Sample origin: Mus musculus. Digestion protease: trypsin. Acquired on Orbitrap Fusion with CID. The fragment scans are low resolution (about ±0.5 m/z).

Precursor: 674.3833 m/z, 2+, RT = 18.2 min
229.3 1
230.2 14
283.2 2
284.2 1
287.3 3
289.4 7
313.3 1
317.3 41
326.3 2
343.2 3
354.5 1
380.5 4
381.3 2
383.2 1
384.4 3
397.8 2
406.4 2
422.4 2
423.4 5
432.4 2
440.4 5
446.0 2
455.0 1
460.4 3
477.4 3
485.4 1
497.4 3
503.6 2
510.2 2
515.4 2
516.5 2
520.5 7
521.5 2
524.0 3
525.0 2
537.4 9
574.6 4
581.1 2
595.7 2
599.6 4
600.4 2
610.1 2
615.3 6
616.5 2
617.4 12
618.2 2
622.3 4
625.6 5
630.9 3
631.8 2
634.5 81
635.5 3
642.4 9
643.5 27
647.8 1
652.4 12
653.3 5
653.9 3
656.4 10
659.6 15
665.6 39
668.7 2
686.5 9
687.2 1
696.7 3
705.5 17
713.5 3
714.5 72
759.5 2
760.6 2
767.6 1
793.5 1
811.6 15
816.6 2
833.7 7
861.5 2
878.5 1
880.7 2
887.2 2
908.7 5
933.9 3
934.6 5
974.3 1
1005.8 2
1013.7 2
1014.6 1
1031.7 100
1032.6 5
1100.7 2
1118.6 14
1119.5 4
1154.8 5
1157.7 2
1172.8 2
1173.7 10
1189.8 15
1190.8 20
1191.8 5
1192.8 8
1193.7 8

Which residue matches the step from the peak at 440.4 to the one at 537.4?
Spacing 97.0 -> proline (P), residue mass 97.1.

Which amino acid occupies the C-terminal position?
R (arginine).

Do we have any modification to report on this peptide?
Yes. To be listed: a TMT 6/10/11-plex tag on the N-terminus.

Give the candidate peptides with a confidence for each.
(+229.16)-SPTQAPPPPAR (near certain)

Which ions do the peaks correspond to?
y3 (343.2), y4 (440.4), y5 (537.4), y6 (634.5), y7 (705.5), y8 (833.7), y9 (934.6), y10 (1031.7), b1 (317.3), b3 (515.4), b4 (643.5), b5 (714.5), b6 (811.6), b7 (908.7), b10 (1173.7), y4-H2O (422.4), y4-NH3 (423.4), y5-NH3 (520.5), y6-NH3 (617.4), b3-H2O (497.4), a1 (289.4), a5 (686.5), precursor-H2O++ (665.6), y5-NH3 isotope (521.5), y6 isotope (635.5), y10 isotope (1032.6)